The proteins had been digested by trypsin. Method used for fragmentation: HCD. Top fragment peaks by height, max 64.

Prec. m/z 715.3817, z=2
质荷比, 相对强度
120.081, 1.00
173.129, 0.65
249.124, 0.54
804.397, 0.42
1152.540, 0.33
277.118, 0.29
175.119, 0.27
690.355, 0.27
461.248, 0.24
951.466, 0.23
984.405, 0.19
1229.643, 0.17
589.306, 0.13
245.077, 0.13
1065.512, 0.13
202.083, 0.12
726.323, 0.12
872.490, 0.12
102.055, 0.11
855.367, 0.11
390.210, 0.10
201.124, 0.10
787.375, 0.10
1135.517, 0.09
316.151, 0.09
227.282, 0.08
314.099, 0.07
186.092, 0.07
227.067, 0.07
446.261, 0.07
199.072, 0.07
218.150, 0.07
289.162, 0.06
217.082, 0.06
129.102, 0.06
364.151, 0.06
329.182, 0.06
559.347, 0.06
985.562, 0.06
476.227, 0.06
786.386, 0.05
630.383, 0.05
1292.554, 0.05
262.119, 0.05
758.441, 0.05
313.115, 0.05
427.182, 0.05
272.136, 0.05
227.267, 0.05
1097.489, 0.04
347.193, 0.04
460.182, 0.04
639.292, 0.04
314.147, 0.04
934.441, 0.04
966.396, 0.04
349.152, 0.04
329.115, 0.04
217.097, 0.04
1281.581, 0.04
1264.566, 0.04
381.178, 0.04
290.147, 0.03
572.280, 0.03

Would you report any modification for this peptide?
No modifications to list.

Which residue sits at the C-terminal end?
That is lysine (K).

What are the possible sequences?
TVDELNQALVEAK
Match confidence: very high, 99%

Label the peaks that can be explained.
Imm-E = 102.055; y1-H2O = 129.102; a2 = 173.129; b2 = 201.124; y2 = 218.150; internal NQA = 314.147; b3 = 316.151; y3-H2O = 329.182; y3 = 347.193; b4-H2O = 427.182; y4 = 446.261; y5 = 559.347; y6 = 630.383; y7 = 758.441; y8 = 872.490; y9 = 985.562; y11 = 1229.643
Probably mixed in: FESNFNTQATNR, charge 2, m/z 714.83; its peaks: y1 = 175.119; b2 = 277.118; y2 = 289.162; b3 = 364.151; y3 = 390.210; y4 = 461.248; y5 = 589.306; y6 = 690.355; y7 = 804.397; y8 = 951.466; y9 = 1065.512; y10 = 1152.540; y11 = 1281.581